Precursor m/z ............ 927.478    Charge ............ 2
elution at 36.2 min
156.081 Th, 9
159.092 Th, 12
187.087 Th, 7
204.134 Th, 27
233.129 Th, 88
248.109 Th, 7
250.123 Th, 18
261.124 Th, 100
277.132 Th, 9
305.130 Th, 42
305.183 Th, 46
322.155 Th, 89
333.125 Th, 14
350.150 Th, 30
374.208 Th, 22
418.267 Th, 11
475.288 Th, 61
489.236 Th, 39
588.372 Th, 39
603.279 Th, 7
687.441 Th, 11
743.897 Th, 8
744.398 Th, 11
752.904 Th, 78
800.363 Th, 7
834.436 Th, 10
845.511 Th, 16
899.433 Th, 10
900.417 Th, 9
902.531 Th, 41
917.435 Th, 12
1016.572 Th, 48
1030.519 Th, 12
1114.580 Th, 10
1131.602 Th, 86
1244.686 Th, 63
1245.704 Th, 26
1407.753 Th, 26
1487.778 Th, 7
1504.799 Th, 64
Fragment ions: 204.13 -> y2; 305.18 -> y3; 418.27 -> y4; 475.29 -> y5; 588.37 -> y6; 687.44 -> y7; 845.51 -> y9; 902.53 -> y10; 1016.57 -> y11; 1131.60 -> y12; 1244.69 -> y13; 1407.75 -> y14; 1504.80 -> y15; 752.90 -> y15++; 834.44 -> y16++; 350.15 -> b2; 1114.58 -> y12-NH3; 1487.78 -> y15-NH3; 743.90 -> y15-H2O++; 744.40 -> y15-NH3++; 322.16 -> a2; 233.13 -> internal-YP-CO; 261.12 -> internal-YP; 374.21 -> internal-PYI; 489.24 -> internal-PYID; 603.28 -> internal-PYIDN; 159.09 -> Imm-W
Ranking:
* WYPYIDNGGTVIGLTGK, probability 0.99
Molecular formula: C87H128N20O25; Explained intensity: 85%; Bonds covered: 14 of 16; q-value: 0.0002; Measured neutral mass: 1852.941 Da

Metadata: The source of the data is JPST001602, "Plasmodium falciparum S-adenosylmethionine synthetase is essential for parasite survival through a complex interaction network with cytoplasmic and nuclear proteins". Conditions of this sample: organism: Plasmodium falciparum; strain: NF54; extract: streptavidin pull-down of biotinylated proteins; method: nanoLC-MS/MS Orbitrap Exploris 480 DDA positive mode. Cleaved with trypsin. Fragmentation: HCD.